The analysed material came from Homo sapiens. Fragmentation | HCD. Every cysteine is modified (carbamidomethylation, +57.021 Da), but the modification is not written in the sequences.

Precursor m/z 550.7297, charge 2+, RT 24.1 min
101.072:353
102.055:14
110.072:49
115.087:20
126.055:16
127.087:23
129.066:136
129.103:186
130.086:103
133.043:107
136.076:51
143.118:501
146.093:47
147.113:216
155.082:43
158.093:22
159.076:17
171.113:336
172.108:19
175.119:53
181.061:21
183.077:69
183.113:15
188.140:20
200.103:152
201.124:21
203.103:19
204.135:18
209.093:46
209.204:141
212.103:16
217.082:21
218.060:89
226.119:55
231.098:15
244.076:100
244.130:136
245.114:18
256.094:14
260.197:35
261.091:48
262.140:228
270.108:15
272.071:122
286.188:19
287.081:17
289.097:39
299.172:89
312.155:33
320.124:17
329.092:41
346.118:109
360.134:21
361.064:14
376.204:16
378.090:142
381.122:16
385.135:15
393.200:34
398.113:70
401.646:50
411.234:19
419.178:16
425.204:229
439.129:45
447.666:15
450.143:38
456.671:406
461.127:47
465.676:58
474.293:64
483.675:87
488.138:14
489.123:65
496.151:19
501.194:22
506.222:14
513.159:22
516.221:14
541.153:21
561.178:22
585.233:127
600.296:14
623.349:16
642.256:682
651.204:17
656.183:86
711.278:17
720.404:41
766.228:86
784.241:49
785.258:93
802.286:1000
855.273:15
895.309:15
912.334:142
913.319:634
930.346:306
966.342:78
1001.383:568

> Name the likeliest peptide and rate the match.
VAQCGCYDK
Certainty: 99%

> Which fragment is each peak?
m/z 101.072: immonium Q
m/z 129.103: y1-H2O
m/z 130.086: y1-NH3
m/z 133.043: immonium C(cam)
m/z 136.076: immonium Y
m/z 143.118: a2
m/z 147.113: y1
m/z 171.113: b2
m/z 172.108: internal AQ-CO
m/z 200.103: internal AQ
m/z 218.060: internal CG
m/z 244.130: y2-H2O
m/z 245.114: y2-NH3
m/z 262.140: y2
m/z 289.097: internal QC
m/z 299.172: b3
m/z 346.118: internal QCG
m/z 360.134: internal AQC
m/z 378.090: internal CGC
m/z 381.122: internal GCY
m/z 401.646: y6^2+
m/z 425.204: y3
m/z 439.129: internal CYD
m/z 456.671: y7-H2O^2+
m/z 465.676: y7^2+
m/z 496.151: internal GCYD
m/z 501.194: y8^2+
m/z 516.221: b5
m/z 541.153: internal CGCY
m/z 585.233: y4
m/z 642.256: y5
m/z 785.258: y6-NH3
m/z 802.286: y6
m/z 912.334: y7-H2O
m/z 913.319: y7-NH3
m/z 930.346: y7
m/z 1001.383: y8

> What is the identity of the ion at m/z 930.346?
The peak at m/z 930.346 belongs to y7, i.e. the last 7 residues (QCGCYDK), charge 1+.